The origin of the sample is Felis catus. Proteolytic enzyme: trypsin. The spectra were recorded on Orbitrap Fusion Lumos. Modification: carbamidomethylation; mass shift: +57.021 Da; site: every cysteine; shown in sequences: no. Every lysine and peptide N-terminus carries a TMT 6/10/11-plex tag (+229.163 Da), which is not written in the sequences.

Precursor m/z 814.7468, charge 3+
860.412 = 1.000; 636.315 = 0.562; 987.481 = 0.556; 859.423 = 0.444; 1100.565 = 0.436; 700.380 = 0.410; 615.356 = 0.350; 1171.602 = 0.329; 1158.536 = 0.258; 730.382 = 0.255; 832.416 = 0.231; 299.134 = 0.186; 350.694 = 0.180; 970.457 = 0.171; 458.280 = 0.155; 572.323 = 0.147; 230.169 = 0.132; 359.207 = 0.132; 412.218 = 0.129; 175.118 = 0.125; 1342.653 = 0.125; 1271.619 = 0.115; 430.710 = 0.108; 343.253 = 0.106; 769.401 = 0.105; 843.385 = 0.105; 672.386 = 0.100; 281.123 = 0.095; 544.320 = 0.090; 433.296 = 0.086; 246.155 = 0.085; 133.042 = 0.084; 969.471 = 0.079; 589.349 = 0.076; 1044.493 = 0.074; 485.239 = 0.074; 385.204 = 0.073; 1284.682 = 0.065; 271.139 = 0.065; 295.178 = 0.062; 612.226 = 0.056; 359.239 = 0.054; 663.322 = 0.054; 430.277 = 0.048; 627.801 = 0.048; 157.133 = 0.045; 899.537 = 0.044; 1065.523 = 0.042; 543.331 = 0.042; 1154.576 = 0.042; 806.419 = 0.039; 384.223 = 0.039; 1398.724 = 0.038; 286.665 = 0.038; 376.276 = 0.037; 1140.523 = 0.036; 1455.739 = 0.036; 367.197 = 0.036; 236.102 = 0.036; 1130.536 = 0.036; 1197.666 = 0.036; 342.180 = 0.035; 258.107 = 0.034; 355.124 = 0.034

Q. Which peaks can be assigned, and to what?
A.
m/z 860.412: b5
m/z 987.481: y9
m/z 859.423: y8
m/z 1100.565: y10
m/z 700.380: b4
m/z 615.356: y6
m/z 1171.602: y11
m/z 1158.536: b8
m/z 730.382: y7
m/z 832.416: a5
m/z 299.134: internal-PSN
m/z 970.457: y9-NH3
m/z 458.280: b2
m/z 572.323: b3
m/z 230.169: whole tag
m/z 412.218: internal-PSNL
m/z 175.118: y1
m/z 1342.653: b10
m/z 1271.619: b9
m/z 343.253: b1
m/z 843.385: b5-NH3
m/z 672.386: a4
m/z 281.123: internal-PSN-H2O
m/z 544.320: y5
m/z 246.155: y2
m/z 133.042: imm. C(cam)
m/z 969.471: y9-H2O
m/z 1044.493: b7
m/z 485.239: y9-H2O++
m/z 1284.682: y12
m/z 359.239: y3
m/z 430.277: y4
m/z 1154.576: y11-NH3
m/z 1398.724: y13
m/z 1140.523: b8-H2O
m/z 1455.739: b11
m/z 1130.536: a8
m/z 258.107: internal-QE

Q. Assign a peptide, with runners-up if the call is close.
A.
#1 IDNQCPSNLAIQEN(deam)ANALAR, probability 0.99

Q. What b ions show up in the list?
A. b1, b2, b3, b4, b5, b7, b8, b9, b10 and b11.